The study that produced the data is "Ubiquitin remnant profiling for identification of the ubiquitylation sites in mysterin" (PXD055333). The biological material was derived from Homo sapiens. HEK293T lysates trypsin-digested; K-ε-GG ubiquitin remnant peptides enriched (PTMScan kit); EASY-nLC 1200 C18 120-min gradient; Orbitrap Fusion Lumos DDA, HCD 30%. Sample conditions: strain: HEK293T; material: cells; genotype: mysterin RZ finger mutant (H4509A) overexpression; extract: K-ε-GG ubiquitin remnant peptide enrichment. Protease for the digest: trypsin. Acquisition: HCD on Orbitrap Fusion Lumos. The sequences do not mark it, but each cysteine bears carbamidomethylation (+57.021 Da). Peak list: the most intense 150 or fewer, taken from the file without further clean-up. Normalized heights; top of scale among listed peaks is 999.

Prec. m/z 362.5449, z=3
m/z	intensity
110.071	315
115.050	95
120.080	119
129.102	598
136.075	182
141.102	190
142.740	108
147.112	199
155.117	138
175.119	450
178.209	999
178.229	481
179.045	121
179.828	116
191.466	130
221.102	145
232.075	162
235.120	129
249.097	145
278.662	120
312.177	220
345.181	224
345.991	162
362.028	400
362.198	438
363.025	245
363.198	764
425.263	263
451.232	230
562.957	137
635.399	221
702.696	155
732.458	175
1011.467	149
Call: [-17.0265]-QK[+114.0429]PPIIHR, probability 98%
Elemental formula: C49H80N16O12
Calculated monoisotopic mass: 1084.6142 Da
Bonds covered: 5 of 7
Observed mass: 1084.613 Da
Matched peaks: 110.071: immonium H, 175.119: y1, 312.177: y2, 425.263: y3, 451.232: b3, 635.399: y5, 732.458: y6